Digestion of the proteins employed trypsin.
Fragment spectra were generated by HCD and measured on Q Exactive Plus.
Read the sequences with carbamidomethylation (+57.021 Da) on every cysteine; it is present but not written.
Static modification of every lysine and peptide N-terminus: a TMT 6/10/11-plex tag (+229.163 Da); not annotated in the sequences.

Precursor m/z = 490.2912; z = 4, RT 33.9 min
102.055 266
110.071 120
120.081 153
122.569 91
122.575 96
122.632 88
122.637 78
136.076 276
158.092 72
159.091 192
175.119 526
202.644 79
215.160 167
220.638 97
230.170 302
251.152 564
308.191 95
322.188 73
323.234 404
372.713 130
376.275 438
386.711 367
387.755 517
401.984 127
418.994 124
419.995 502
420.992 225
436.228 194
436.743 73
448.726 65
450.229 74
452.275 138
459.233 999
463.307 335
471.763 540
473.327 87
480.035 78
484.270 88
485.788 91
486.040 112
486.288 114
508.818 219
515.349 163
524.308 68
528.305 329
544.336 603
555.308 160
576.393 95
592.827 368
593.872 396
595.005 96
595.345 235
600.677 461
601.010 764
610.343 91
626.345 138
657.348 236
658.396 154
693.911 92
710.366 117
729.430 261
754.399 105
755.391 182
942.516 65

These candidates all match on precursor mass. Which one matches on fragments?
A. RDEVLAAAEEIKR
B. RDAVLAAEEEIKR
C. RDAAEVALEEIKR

RDAAEVALEEIKR, candidate C. Matching the b and y ions to the spectrum gives 10 for A, 11 for B and 19 for C.

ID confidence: very strong
Ions assigned: imm(E) at 102.055, y1-NH3+ at 158.092, y1+ at 175.119, tag ion at 230.170, b2++ at 251.152, b4++ at 322.188, y3++ at 323.234, b5++ at 386.711, y4++ at 387.755, y5++ at 452.275, b7++ at 471.763, b2-NH3+ at 484.270, prec-H2O++++ at 485.788, prec-H2O++++ isotope at 486.040, prec-H2O++++ 2nd isotope at 486.288, y6++ at 508.818, y2-NH3+ at 515.349, b8++ at 528.305, y7++ at 544.336, b3-NH3+ at 555.308, b9++ at 592.827, y8++ at 593.872, b12+++ at 595.345, b4-NH3+ at 626.345, b10++ at 657.348, y9++ at 658.396, y10++ at 693.911, y11++ at 729.430, b5-H2O+ at 754.399, b5-NH3+ at 755.391, b7+ at 942.516